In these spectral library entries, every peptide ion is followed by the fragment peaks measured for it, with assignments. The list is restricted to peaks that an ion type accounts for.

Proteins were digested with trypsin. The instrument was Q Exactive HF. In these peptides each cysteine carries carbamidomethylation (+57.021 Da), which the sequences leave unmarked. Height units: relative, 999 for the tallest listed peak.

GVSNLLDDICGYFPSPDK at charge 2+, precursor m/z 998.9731
147.112	175	y1
157.097	206	b2
185.092	112	PS internal
200.139	166	NL-CO internal
202.082	378	SN internal
213.087	104	PD internal
217.135	121	FP-CO internal
226.118	165	b3-H2O
228.134	275	NL internal
244.130	123	b3
245.129	141	FP internal
315.166	233	SNL internal
341.144	90	b4-NH3
341.182	116	y3-H2O
359.192	737	y3
381.123	99	CGY internal
397.171	93	PSPD internal
443.263	81	a5
446.222	167	y4
454.231	182	b5-NH3
471.259	194	b5
525.267	191	y5-H2O
543.276	999	y5
672.334	90	y6-H2O
690.345	579	y6
910.427	215	y8
1070.461	286	y9
1183.547	143	y10
1298.577	163	y11
1413.599	276	y12
1526.693	188	y13
1527.683	194	y13 13C
How sure: very strong

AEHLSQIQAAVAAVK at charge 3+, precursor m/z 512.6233
110.072	429	Imm-H
129.102	565	y1-H2O
130.086	255	y1-NH3
147.113	469	y1
242.149	698	AAV internal
246.181	399	y2
313.187	543	IQA internal
317.219	329	y3
333.662	88	b6^2
338.145	753	b3
384.222	525	IQAA internal
388.256	554	y4
423.232	199	a4
451.231	510	b4
466.241	82	HLSQ internal
487.322	335	y5
520.247	214	b5-H2O
538.264	304	b5
558.361	432	y6
629.394	935	y7
648.307	599	b6-H2O
666.318	999	b6
740.426	439	y8-NH3
757.454	212	y8
779.400	346	b7
How sure: very strong